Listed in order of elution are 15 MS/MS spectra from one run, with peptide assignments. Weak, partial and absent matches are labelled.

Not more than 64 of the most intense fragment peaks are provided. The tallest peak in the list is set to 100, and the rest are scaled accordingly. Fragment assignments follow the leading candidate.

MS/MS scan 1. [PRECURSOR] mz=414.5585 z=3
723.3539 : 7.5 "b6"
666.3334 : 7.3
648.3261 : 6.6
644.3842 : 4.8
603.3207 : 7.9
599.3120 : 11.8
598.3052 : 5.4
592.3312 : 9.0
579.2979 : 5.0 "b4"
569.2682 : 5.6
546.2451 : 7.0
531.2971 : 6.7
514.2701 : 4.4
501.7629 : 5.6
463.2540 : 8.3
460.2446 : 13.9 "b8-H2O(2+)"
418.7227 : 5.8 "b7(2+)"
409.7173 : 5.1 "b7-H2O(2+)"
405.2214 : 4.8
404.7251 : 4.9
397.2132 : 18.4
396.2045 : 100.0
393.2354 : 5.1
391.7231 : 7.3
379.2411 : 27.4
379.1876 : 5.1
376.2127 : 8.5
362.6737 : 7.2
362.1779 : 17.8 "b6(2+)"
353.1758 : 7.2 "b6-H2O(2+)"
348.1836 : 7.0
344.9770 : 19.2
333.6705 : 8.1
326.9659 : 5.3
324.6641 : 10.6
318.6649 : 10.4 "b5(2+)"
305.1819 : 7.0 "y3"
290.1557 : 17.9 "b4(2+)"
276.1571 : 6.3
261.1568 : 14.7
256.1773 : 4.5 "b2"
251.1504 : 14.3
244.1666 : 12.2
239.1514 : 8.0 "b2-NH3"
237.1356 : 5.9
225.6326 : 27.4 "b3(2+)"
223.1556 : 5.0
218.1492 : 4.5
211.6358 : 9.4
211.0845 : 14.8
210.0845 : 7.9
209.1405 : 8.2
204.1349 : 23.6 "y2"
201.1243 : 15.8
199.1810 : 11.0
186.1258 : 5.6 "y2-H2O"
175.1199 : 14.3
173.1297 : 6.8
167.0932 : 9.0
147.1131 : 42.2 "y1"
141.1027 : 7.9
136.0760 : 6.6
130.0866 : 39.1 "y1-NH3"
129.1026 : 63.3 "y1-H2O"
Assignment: VRH[Carbamidomethyl]EGSLTTGK (prob. 50%) / VRHE[Carbamidomethyl]GSLTTGK (prob. 20%)
The fragments leave the site open.

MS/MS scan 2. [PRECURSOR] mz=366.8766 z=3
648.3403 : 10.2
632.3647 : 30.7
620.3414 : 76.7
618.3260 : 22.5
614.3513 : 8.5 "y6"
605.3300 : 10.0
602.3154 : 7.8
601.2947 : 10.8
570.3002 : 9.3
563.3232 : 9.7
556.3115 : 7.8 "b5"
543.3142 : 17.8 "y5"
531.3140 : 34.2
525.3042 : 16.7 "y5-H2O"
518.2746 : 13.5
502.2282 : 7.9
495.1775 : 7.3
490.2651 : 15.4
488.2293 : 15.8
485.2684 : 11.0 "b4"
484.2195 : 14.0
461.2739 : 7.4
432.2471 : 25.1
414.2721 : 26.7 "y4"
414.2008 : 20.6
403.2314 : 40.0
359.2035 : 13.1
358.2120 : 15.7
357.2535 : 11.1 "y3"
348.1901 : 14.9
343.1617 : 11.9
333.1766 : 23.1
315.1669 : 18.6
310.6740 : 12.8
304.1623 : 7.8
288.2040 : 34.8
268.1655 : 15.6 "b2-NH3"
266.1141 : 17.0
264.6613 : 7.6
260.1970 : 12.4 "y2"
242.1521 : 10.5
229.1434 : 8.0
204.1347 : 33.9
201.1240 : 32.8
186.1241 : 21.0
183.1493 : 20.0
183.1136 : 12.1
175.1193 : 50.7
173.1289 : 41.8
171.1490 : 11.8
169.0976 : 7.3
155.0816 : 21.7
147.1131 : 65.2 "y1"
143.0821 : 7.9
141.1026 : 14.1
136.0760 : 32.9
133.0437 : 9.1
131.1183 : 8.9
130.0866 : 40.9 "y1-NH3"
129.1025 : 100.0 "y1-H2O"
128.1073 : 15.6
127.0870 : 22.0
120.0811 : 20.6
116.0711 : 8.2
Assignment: VK[Carbamidomethyl]EAAEGPLK (prob. 40%) / [Carbamidomethyl]-VKEAAEGPLK (prob. 35%)
The fragments leave the site open.

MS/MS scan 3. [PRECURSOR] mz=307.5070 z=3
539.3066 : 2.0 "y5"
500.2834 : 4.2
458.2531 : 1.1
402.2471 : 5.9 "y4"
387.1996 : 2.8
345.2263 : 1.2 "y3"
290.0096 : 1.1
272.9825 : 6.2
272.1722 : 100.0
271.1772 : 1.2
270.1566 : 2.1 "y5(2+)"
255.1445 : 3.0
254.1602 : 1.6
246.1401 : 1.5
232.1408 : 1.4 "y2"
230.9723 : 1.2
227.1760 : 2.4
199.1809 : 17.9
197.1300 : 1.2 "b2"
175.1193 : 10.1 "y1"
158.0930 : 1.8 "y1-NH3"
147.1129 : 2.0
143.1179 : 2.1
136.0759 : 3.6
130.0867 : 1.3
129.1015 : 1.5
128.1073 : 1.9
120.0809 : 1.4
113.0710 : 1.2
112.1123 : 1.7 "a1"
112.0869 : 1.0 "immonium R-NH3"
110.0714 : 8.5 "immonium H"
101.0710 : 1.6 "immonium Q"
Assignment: [Delta:H(2)C(2)]-LGGQHGIGR (prob. 85%)

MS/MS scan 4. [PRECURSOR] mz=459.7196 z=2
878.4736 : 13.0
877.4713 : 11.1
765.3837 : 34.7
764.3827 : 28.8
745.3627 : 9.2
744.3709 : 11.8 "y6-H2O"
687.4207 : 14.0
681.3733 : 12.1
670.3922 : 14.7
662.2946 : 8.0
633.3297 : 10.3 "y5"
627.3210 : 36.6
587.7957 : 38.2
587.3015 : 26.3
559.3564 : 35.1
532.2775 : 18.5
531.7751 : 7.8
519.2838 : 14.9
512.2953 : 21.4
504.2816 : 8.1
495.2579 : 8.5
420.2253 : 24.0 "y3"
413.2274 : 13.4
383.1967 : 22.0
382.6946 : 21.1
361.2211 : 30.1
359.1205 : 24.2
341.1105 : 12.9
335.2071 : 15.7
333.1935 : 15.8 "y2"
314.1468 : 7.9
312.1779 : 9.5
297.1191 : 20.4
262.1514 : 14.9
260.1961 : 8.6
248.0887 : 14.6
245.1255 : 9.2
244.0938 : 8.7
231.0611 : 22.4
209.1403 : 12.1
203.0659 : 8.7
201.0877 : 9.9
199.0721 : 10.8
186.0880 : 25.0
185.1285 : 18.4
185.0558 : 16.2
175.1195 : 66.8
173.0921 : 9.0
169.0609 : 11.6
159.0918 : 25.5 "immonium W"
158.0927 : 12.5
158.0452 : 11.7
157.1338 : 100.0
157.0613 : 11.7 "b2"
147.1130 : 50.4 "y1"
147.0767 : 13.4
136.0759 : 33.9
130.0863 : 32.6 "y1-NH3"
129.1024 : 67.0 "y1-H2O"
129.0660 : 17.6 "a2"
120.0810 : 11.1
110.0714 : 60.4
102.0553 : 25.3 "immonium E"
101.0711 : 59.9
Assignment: S[Dehydrated]SENVSWK (prob. 30%) / SS[Dehydrated]ENVSWK (prob. 30%) / SSE[Dehydrated]NVSWK (prob. 10%)
The fragments leave the site open.

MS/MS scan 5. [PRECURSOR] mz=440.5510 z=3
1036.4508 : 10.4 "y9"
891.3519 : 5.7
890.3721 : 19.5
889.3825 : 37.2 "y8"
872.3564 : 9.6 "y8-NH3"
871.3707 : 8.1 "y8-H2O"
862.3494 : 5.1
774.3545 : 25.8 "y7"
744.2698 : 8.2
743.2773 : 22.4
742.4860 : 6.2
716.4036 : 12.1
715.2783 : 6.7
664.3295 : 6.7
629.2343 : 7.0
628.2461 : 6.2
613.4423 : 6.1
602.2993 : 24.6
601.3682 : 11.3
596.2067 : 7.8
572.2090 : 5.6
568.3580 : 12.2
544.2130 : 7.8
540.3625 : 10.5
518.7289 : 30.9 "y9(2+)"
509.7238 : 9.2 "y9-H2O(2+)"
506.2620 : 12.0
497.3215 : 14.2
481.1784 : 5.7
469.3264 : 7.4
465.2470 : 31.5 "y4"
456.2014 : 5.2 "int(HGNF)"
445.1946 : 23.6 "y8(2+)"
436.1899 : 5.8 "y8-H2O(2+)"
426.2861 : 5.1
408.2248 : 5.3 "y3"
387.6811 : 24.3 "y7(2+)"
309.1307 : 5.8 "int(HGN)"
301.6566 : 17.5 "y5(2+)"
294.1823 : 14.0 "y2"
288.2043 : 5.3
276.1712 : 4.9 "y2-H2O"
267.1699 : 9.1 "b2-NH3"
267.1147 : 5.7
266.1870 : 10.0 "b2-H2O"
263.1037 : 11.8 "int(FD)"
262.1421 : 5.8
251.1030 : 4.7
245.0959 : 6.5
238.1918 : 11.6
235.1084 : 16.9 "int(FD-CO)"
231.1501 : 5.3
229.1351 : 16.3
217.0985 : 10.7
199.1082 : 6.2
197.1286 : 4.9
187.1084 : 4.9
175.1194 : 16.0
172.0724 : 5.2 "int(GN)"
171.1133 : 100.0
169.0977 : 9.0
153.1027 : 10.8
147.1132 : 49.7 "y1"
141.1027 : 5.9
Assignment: [Acetyl]-LKFDGDHGNFK (prob. 90%)

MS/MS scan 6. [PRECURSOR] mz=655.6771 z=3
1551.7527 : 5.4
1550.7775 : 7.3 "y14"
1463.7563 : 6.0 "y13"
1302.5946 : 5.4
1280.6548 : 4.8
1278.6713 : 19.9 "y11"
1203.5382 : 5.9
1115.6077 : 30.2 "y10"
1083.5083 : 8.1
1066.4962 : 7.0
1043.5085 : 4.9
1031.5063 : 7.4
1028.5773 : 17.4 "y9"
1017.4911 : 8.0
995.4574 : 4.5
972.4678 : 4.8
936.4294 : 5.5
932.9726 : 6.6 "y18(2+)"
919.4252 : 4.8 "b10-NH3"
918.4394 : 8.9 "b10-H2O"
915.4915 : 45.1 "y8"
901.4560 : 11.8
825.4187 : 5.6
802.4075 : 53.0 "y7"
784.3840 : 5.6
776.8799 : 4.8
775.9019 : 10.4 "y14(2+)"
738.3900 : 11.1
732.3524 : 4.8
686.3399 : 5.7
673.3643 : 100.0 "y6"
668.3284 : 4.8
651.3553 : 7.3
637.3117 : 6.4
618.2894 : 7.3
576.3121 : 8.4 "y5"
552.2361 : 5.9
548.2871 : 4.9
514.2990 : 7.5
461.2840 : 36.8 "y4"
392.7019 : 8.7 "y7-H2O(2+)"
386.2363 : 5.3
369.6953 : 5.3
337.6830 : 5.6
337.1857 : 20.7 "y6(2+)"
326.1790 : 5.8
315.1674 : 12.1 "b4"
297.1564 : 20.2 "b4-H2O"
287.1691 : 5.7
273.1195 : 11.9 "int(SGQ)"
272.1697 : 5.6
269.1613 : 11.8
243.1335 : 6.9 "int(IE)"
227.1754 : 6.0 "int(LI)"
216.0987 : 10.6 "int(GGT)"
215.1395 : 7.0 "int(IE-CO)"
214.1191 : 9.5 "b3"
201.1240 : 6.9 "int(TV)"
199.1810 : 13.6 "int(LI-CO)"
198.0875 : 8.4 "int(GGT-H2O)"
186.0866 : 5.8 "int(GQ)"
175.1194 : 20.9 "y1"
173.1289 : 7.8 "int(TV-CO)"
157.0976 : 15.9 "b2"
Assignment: VGGTVSGQYSLIEPDGTKR at M+1 (prob. 99%)

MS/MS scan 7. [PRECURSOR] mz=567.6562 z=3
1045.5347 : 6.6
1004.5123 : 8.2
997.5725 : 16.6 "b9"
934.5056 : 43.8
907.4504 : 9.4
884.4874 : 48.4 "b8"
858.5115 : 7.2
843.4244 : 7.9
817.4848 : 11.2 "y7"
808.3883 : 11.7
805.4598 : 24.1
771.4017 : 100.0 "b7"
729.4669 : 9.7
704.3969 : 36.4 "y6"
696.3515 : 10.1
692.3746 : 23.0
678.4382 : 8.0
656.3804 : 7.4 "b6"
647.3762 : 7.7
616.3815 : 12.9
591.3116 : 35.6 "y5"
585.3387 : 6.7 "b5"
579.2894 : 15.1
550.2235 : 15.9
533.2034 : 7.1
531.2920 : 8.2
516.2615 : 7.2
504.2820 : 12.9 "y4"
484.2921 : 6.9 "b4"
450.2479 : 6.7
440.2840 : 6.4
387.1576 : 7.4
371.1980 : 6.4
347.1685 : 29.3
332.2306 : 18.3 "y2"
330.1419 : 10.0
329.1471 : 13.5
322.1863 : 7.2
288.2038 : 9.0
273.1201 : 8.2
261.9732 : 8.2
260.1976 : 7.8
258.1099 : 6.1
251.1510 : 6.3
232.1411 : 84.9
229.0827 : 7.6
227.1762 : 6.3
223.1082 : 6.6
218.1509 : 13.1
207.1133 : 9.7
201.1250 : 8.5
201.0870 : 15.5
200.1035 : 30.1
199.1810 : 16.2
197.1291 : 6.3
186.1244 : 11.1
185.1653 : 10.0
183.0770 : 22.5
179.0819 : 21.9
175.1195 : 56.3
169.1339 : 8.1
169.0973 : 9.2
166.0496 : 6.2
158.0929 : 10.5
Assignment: RVDITADIILSGDK[Carbamidomethyl]K (prob. 65%) / RVDITADIILSGDKK[Carbamidomethyl] (prob. 10%)
The fragments leave the site open.

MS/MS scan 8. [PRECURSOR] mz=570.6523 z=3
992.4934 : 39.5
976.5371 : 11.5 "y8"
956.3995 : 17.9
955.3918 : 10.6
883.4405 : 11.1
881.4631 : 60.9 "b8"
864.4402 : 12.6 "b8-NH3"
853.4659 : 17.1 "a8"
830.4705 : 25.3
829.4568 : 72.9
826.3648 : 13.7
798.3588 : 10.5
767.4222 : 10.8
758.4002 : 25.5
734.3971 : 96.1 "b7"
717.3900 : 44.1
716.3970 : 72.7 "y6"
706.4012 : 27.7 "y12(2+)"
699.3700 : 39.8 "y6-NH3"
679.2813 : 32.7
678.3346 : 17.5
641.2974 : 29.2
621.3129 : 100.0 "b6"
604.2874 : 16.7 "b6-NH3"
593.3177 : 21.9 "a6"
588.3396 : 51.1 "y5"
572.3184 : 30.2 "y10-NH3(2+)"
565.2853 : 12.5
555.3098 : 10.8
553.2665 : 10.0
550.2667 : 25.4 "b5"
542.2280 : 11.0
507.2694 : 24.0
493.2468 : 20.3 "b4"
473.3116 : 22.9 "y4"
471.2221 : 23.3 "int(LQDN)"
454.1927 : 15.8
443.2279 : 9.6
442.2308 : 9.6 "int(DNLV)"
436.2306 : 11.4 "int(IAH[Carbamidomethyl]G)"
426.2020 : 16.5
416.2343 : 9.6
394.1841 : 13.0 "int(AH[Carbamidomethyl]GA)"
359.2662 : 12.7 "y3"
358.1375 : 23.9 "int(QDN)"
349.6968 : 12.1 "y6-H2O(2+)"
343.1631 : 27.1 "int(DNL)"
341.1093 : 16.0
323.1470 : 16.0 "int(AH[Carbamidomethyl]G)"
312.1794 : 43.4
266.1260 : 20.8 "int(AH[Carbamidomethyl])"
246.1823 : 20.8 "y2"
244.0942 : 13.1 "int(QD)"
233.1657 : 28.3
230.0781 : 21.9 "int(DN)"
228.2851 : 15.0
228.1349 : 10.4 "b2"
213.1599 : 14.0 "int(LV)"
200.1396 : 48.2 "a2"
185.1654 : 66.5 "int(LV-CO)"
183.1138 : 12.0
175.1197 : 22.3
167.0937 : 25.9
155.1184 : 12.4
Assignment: NIAH[Carbamidomethyl]GALFLQDNLVK (prob. 60%)

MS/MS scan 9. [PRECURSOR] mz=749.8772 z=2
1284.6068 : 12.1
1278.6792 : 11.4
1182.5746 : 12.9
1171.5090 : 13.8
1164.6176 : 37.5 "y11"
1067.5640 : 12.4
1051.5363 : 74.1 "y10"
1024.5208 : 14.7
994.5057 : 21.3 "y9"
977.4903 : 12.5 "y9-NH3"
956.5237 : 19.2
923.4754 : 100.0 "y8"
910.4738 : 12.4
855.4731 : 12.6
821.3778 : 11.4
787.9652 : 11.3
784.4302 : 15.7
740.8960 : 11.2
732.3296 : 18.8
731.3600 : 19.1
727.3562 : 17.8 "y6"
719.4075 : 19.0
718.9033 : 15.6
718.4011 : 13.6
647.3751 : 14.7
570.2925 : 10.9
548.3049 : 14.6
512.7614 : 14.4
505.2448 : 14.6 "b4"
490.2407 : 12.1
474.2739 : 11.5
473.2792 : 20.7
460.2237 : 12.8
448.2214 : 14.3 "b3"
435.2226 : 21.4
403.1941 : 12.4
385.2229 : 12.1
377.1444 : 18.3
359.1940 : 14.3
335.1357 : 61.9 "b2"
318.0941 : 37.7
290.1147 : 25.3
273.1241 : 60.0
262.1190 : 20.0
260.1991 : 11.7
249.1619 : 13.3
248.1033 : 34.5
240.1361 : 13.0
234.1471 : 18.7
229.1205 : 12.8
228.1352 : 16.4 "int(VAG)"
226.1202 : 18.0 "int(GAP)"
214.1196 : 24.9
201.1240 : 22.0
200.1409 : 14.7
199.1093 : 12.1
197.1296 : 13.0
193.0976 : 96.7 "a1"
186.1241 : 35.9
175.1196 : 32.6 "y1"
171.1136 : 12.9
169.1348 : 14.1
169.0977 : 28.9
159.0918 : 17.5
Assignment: [Carbamidomethyl]-YNLGAPVAGNFYR (prob. 70%)

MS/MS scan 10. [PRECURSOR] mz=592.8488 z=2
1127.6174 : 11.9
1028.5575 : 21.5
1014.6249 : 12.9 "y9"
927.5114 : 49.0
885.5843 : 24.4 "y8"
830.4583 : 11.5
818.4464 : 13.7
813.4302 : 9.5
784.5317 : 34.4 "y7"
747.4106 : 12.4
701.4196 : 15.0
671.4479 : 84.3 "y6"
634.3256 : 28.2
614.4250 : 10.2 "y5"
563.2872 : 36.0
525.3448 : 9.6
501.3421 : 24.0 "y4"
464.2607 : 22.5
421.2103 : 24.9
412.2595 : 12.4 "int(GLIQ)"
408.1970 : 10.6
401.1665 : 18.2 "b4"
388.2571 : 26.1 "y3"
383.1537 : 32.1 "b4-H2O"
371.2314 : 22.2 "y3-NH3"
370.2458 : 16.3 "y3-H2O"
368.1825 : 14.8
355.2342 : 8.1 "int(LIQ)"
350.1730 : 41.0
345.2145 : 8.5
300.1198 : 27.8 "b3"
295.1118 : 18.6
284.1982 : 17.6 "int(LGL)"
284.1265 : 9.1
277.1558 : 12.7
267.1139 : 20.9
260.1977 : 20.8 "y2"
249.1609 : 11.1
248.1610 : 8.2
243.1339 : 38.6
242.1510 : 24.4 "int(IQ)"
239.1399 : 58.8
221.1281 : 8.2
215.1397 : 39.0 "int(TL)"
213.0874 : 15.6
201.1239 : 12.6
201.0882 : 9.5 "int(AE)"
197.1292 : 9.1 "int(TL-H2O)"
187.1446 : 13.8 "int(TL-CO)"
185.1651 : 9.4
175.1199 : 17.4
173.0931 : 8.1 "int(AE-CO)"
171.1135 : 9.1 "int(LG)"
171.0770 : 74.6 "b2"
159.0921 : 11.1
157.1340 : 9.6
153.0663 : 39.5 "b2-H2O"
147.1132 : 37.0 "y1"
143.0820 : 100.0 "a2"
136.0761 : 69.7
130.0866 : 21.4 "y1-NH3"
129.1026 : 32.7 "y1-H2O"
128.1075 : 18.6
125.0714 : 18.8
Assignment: [Acetyl]-GAETLGLIQLK (prob. 85%)

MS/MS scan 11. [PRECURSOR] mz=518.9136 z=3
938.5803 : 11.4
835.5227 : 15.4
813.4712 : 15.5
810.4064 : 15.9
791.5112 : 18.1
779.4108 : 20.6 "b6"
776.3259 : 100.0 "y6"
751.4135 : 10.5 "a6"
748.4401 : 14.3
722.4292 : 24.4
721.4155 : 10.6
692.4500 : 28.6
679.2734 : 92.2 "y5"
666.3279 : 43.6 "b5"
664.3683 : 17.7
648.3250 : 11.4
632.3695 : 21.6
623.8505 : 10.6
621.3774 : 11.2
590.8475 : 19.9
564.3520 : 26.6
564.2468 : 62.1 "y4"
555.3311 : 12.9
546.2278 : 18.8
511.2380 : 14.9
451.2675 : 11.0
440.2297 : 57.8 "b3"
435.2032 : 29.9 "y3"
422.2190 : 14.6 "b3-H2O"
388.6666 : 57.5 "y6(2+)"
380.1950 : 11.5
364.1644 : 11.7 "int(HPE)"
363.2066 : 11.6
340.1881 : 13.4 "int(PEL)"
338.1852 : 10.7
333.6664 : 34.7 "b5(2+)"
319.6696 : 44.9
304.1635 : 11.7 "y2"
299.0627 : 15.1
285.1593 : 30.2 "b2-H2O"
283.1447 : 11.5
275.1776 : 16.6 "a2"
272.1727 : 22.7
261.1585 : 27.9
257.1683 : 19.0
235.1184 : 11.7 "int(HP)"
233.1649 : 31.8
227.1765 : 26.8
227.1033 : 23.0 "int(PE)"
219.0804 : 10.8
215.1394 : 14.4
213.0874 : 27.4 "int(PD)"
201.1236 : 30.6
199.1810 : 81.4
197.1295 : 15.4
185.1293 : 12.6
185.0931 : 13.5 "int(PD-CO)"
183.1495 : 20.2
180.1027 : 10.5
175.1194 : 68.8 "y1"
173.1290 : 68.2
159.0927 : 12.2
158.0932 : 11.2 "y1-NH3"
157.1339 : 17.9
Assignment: [Acetyl]-LFHPELPDEMER (prob. 85%)

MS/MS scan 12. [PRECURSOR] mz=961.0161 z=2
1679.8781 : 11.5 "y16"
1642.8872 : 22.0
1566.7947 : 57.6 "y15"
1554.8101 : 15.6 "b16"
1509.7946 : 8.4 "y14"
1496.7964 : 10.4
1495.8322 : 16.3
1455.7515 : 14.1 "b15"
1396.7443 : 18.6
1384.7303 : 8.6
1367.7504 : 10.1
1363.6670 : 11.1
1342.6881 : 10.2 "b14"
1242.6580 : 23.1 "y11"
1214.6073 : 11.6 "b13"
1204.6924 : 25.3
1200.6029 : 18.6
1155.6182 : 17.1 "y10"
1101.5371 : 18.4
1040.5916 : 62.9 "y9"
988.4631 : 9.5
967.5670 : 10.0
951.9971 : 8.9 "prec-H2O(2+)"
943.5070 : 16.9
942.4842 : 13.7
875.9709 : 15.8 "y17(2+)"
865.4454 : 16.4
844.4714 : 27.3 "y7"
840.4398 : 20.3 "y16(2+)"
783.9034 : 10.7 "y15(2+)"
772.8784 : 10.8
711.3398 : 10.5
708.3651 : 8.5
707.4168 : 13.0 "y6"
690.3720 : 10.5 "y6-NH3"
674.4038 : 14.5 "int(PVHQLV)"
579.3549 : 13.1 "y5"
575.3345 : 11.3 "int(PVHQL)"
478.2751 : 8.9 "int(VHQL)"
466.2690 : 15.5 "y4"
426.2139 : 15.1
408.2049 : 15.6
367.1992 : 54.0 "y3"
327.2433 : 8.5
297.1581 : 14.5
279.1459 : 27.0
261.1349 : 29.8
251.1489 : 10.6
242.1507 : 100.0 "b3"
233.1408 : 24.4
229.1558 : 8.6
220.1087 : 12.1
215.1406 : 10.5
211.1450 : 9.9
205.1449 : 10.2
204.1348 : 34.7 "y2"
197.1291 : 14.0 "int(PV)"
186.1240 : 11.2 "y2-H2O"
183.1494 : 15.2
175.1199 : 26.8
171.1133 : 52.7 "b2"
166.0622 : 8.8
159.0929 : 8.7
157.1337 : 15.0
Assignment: GIAIGN[Ammonia-loss]GLSDPVHQLVYGK (prob. 70%)

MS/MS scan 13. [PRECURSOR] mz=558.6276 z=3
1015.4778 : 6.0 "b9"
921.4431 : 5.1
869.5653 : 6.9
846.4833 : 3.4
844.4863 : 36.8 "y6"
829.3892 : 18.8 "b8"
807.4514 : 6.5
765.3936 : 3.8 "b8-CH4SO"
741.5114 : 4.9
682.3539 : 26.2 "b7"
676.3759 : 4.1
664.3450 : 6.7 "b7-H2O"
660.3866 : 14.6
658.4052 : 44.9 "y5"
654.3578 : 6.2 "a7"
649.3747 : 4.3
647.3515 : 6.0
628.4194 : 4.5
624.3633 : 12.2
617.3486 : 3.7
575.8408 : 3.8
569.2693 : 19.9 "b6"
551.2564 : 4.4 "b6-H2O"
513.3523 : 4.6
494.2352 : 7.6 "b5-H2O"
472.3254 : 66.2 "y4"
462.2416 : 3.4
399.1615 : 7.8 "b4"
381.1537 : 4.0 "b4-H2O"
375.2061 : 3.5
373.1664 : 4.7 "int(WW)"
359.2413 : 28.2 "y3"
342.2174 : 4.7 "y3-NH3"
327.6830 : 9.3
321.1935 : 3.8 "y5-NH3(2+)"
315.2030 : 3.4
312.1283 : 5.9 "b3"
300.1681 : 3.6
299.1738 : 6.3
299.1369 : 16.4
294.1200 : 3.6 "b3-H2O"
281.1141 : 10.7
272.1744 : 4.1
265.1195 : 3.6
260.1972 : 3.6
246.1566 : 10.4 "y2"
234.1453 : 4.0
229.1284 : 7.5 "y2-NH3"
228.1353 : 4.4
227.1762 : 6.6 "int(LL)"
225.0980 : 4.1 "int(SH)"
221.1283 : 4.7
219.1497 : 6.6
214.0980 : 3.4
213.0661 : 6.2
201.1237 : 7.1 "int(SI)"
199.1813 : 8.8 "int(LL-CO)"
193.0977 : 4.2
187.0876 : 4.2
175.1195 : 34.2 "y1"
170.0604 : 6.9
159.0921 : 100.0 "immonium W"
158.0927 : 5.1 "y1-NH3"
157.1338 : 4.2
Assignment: SSHSIGLM[Oxidation]WWLLAR at M+1 (prob. 99%)

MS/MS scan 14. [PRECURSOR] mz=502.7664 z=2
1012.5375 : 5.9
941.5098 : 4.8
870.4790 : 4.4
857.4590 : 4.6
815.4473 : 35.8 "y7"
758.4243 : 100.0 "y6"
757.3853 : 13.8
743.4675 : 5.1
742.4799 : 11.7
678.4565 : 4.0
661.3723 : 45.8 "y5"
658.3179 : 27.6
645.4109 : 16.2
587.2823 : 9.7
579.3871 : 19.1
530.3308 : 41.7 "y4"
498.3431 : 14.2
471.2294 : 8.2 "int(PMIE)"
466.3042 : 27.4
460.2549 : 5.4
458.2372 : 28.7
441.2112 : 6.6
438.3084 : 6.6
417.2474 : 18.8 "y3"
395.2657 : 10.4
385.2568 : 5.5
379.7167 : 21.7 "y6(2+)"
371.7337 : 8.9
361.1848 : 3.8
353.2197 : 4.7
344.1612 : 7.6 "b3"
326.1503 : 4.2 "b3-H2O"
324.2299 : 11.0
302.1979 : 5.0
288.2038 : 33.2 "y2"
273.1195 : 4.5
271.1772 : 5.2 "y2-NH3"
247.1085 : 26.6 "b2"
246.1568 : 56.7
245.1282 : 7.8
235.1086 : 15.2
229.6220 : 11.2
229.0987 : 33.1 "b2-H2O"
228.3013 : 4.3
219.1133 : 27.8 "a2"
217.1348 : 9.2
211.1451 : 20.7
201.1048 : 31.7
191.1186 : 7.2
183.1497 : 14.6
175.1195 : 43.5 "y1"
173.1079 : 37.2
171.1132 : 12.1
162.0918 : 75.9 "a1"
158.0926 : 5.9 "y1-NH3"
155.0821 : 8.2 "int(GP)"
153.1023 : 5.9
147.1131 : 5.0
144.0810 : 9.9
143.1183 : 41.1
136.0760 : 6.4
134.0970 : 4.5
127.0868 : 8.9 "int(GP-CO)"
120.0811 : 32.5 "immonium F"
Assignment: [Acetyl]-FGPMIEIR (prob. 85%)

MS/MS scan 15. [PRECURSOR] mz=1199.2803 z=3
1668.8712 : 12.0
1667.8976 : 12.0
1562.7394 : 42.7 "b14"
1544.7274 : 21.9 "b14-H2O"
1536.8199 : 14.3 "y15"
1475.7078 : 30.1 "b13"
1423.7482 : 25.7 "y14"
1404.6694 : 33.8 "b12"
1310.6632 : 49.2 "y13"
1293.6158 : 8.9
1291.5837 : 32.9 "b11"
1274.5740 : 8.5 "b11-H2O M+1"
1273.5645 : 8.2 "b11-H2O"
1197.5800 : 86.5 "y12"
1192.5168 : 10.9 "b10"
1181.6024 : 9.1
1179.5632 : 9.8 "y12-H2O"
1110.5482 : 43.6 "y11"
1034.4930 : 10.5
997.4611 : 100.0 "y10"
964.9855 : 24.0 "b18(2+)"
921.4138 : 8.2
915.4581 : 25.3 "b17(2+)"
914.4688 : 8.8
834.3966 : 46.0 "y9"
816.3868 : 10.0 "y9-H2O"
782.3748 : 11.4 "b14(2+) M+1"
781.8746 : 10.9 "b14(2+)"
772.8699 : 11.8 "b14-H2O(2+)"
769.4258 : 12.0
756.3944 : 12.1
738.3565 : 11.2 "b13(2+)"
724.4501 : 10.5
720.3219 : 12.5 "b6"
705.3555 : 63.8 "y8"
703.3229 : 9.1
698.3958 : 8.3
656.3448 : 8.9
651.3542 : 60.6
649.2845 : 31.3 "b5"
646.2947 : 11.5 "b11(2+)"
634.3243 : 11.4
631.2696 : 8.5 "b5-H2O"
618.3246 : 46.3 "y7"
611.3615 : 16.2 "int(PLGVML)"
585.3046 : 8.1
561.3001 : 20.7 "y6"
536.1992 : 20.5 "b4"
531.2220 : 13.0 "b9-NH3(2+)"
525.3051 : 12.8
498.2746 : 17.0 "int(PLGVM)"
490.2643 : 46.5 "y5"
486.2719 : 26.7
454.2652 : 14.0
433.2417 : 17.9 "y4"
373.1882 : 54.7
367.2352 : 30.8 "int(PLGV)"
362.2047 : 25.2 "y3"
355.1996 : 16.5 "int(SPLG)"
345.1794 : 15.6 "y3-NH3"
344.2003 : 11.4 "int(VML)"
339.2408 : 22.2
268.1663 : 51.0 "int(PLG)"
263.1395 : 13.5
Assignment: [Acetyl]-ESYNLADDKNVIASPLGVMLLLSLYESGAGAQSK (prob. 50%)

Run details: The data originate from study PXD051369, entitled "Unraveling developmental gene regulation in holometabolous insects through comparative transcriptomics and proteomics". The biological source of the sample is Bombyx mori. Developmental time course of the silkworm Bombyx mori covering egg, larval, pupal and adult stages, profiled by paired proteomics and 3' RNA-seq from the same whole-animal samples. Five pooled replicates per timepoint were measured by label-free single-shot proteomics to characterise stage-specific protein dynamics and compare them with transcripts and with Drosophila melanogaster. Experimental condition: material: whole animal; time: pupa, day 3 post-pupation; stage: pupa. Protease for the digest: trypsin. Setup: Orbitrap Exploris 480, HCD.